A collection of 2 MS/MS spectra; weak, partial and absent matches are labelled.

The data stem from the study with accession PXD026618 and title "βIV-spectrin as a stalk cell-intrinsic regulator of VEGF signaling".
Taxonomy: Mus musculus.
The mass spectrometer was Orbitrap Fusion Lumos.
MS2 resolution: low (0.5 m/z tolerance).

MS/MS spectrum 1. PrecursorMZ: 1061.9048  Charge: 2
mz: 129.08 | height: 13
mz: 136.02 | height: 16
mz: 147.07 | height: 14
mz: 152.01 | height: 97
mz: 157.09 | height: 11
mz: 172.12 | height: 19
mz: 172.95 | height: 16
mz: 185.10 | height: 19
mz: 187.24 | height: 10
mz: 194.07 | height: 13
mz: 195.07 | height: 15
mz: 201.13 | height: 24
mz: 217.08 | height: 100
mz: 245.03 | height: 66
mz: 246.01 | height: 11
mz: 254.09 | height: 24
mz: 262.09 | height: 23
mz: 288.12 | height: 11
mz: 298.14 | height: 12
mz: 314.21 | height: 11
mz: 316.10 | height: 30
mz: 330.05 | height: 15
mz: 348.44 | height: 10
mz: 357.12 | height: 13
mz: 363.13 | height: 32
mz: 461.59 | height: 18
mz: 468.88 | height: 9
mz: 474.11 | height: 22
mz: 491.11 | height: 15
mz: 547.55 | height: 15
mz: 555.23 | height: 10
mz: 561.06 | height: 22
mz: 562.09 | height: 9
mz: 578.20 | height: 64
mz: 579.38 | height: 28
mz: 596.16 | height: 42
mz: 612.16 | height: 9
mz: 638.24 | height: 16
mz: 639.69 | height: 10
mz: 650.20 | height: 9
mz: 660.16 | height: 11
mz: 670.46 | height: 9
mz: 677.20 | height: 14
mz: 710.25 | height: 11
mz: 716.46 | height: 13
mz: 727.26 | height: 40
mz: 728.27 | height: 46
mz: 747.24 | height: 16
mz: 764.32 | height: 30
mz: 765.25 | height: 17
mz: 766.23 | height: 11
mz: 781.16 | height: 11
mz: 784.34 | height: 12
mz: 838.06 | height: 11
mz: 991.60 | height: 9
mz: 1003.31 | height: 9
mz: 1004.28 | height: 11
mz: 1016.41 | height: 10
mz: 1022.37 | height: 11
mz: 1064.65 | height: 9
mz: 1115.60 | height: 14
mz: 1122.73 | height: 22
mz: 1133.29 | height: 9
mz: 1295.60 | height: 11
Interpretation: MLAES(ph)DDSGDEESVSQTDK (prob. 75%); else MLAESDDS(ph)GDEESVSQTDK (prob. 20%)
The peaks do not settle the modification site.
Organism: Mus musculus; Measured neutral mass: 2121.795 Da
Ions assigned for the leading candidate: y1-H2O 129.08, y1 147.07, a2 217.08, b2 245.03, y2 262.09, a3 288.12, b3-H2O 298.14, b3 316.10, y3 363.13, y4 491.11, y5 578.20, y5 isotope 579.38, b5 612.16, y6 677.20, b6 727.26, y7-NH3 or y14-H2O(2+) 747.24, y7 764.32, y7 isotope 765.25, b10-H3PO4 1003.31, y9 1022.37

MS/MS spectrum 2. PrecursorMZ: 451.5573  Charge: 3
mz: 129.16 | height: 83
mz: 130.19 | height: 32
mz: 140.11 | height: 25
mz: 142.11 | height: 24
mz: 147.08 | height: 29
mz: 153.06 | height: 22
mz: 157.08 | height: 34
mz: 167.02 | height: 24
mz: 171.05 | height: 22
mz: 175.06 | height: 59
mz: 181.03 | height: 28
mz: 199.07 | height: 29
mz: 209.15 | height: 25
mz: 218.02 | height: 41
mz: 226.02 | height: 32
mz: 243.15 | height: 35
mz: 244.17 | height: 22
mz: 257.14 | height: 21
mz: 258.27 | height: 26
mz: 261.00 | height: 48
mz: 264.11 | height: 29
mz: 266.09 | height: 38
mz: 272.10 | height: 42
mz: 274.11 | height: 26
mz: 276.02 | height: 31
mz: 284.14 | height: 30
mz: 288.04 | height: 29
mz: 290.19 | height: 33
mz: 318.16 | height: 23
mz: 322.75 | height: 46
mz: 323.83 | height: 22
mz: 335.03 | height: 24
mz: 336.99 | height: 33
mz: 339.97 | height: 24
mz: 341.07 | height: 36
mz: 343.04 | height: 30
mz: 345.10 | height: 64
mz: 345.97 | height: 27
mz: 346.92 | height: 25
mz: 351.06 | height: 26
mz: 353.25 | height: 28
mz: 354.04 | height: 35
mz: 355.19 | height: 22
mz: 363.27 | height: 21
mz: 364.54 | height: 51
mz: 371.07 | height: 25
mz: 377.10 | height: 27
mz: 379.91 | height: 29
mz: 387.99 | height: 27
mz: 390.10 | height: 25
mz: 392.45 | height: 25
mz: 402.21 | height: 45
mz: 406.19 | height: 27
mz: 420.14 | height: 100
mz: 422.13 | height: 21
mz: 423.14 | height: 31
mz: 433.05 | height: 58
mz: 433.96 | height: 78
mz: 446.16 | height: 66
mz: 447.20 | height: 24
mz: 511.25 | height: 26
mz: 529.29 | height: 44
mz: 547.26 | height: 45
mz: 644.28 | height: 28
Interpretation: TNKPST(ph)PTTAVR (prob. 45%); else TNKPS(ph)TPTTAVR (prob. 35%); else T(ph)NKPSTPTTAVR (prob. 20%)
The peaks do not settle the modification site.
Organism: Mus musculus; Measured neutral mass: 1351.650 Da
Ions assigned for the leading candidate: y1-H2O 157.08, y1 175.06, y2-NH3 257.14, y2 274.11, y6(2+) 322.75, y3 345.10, y4 446.16, y4 isotope 447.20, y5 547.26, y6 644.28